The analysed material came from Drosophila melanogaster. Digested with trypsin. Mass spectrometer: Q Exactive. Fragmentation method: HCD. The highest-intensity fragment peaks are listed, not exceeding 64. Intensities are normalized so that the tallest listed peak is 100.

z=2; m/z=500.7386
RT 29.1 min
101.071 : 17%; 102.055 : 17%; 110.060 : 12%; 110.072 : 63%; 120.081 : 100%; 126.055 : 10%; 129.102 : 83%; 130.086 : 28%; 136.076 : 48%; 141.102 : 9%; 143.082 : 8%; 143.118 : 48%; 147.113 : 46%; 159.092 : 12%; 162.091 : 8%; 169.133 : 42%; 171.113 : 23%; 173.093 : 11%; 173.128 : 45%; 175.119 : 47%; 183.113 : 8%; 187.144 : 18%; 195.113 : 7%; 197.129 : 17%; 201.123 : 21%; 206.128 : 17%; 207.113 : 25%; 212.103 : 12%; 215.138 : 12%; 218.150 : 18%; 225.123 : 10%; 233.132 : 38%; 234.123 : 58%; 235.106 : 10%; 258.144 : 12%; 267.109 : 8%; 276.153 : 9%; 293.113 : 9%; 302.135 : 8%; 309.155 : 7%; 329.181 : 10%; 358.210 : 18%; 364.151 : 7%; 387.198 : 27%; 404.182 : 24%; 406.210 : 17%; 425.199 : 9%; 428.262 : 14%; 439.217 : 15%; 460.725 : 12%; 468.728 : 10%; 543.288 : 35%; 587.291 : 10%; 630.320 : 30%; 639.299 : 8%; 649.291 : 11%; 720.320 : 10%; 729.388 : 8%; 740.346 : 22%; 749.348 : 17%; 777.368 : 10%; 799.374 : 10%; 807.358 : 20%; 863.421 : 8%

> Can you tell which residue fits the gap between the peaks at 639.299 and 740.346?
A difference of 101.047 is observed; it matches threonine (T), residue mass 101.048.

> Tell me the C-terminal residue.
K (lysine).

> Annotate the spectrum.
y1 +K 147.113
y2 +E 276.153
y3 +Y 439.217
y5 +AE 639.299
y6 +T 740.346
y1-H2O 129.102
y1-NH3 130.086
y2-H2O 258.144
b2-CH4SO 197.129
a2 233.132
imm E 102.055
imm Y 136.076

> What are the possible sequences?
M[Oxidation]ITAEYEK (confidence 99%)

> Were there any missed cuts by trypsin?
None were missed.

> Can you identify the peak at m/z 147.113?
The ion y1 gives the peak at m/z 147.113; it corresponds to the last residue (K), charge 1+.

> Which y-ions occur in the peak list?
y1, y2, y3, y5 and y6.